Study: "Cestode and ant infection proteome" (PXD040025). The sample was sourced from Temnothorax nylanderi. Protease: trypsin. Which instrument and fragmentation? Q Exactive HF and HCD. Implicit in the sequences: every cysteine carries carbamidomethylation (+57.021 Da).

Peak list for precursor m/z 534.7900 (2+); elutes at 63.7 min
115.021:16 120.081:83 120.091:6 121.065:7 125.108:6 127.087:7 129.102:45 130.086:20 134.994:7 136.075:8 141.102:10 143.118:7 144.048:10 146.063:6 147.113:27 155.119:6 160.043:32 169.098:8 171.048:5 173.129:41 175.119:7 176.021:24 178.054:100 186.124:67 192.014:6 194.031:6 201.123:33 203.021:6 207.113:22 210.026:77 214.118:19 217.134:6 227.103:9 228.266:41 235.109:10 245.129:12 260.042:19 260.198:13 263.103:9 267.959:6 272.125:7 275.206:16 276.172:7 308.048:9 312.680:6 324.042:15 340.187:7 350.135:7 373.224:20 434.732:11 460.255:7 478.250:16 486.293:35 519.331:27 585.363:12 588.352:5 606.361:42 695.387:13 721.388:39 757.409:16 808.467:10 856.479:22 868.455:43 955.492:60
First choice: LSFDSPFKK
Estimated probability: 0.99
Also possible: none found
Formula: C51H77N11O14 | Calculated mass: 1067.5651 Da | Precursor neutral mass: 1067.565 Da
Assigned peaks:
120.081 imm F
129.102 y(1)-H2O+
130.086 y(1)-NH3+
147.113 y(1)+
173.129 a(2)+
201.123 b(2)+
275.206 y(2)+
350.135 SFD internal
373.224 PFK internal
434.732 y(7)++
460.255 SPFK internal
478.250 y(8)++
519.331 y(4)+
588.352 y(5)-H2O+
606.361 y(5)+
721.388 y(6)+
868.455 y(7)+
955.492 y(8)+